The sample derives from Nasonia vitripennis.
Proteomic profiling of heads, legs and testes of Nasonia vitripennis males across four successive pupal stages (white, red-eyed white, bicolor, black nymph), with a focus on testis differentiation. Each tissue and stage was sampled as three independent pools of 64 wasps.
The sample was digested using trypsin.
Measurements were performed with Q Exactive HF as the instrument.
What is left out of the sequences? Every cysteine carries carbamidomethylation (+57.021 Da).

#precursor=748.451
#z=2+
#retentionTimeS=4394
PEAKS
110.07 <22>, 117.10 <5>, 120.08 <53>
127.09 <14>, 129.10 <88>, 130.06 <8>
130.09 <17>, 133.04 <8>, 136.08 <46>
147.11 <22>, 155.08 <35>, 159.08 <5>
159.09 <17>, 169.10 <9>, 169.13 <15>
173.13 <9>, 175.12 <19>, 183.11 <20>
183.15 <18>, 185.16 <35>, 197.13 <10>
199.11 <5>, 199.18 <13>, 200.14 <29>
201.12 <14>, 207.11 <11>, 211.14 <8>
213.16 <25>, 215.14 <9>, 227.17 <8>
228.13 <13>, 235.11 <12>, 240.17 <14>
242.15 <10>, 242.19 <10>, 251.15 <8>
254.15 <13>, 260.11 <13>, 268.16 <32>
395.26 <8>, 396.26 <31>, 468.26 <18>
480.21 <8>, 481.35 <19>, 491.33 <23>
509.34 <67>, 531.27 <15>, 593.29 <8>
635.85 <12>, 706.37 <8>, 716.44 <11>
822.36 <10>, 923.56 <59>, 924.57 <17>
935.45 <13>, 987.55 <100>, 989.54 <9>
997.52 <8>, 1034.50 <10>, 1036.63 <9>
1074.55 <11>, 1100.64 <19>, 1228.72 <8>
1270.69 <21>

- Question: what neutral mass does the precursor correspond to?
  Subtract 1.00728 from the m/z and multiply the result by 2: 1494.887 Da.

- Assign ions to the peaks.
  987.55: y9; 129.10: y1-H2O; 509.34: b5; 923.56: y9-CH4SO; 155.08: b2; 268.16: b3; 396.26: b4; 491.33: b5-H2O; 147.11: y1; 481.35: a5; 1100.64: y10; 130.09: y1-NH3; 240.17: a3; 127.09: a2; 1036.63: y10-CH4SO; 480.21: y4; 1228.72: y11; 593.29: y5; 395.26: internal-IPIA; 706.37: y6

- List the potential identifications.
  1. GPIKIPIALLEM(+15.99)GK: 0.99

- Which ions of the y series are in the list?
  y1, y4, y5, y6, y9, y10 and y11.

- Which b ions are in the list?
  b2, b3, b4 and b5.